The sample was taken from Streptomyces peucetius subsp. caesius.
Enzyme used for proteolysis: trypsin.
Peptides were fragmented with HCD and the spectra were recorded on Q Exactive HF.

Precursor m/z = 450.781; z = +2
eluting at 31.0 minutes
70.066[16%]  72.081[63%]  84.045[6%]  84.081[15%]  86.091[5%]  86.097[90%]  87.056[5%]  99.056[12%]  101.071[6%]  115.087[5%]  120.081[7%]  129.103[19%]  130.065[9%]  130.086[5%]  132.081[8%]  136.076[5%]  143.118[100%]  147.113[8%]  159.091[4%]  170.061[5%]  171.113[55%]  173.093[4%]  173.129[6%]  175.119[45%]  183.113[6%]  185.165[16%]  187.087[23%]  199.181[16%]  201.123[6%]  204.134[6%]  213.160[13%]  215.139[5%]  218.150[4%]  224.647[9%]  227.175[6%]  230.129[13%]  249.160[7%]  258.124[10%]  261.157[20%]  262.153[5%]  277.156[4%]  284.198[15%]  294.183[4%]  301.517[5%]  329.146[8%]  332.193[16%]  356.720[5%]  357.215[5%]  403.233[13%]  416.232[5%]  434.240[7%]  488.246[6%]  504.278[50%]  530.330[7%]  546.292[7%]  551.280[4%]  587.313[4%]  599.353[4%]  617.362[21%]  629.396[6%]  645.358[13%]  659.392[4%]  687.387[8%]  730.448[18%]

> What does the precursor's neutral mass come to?
899.547 Da, i.e. (m/z − 1.00728) × 2.

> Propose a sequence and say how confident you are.
#1 AVLLTAAGGK - 99%

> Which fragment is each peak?
147.113 is y1, 204.134 is y2, 261.157 is y3, 332.193 is y4, 403.233 is y5, 504.278 is y6, 617.362 is y7, 730.448 is y8, 171.113 is b2, 284.198 is b3, 129.103 is y1-H2O, 130.086 is y1-NH3, 599.353 is y7-H2O, 356.720 is y8-H2O++, 357.215 is y8-NH3++, 143.118 is a2, 173.093 is internal TA, 185.165 is internal VL-CO, 199.181 is internal LL-CO, 213.160 is internal VL, 215.139 is internal LT, 227.175 is internal LL, 72.081 is V immonium, 84.081 is K-NH3 immonium, 86.097 is L/I immonium

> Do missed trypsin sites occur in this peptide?
No missed sites.